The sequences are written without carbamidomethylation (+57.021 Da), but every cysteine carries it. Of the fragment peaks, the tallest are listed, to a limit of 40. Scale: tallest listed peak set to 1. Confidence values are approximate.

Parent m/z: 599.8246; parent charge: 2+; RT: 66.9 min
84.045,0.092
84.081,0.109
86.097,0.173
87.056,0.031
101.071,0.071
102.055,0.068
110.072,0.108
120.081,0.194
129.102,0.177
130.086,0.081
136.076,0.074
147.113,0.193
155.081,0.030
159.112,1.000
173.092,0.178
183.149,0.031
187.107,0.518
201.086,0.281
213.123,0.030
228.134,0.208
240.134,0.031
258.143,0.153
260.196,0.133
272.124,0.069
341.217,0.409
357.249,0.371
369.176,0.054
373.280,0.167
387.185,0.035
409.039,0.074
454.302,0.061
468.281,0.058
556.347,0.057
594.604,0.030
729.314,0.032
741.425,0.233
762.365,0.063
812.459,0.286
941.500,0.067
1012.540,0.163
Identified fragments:
147.113 y1 +K
260.196 y2 +L
357.249 y3 +P
812.459 y8
941.500 y9 +E
1012.540 y10 +A
187.107 b2 +SV
258.143 b3 +A
387.185 b4 +E
129.102 y1-H2O
130.086 y1-NH3
240.134 b3-H2O
369.176 b4-H2O
159.112 a2
173.092 int. AE-CO
201.086 int. AE
84.045 imm(E-H2O)
84.081 imm(K-NH3)
86.097 imm(L/I)
87.056 imm(N)
102.055 imm(E)
Hits:
1. SVAENGNAVPLK (confidence 99%)
Chemical formula: C51H87N15O18; Error: -0.6 ppm; Intensity explained: 68%; Bonds covered: 6 of 11; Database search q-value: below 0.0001; Protein: Spondin domain-containing protein (TRIADDRAFT_52699, B3RJW3); Location: 85-96; Stretches of unproven order: S1-V2, N5-V9

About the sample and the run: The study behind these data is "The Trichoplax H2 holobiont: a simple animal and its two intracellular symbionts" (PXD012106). The biological source of the sample is Trichoplax sp. H2. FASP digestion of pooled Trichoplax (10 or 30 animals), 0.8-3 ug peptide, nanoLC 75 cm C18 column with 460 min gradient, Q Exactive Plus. Sample conditions: material: whole animals. Enzyme: trypsin. Ion dissociation was performed by HCD.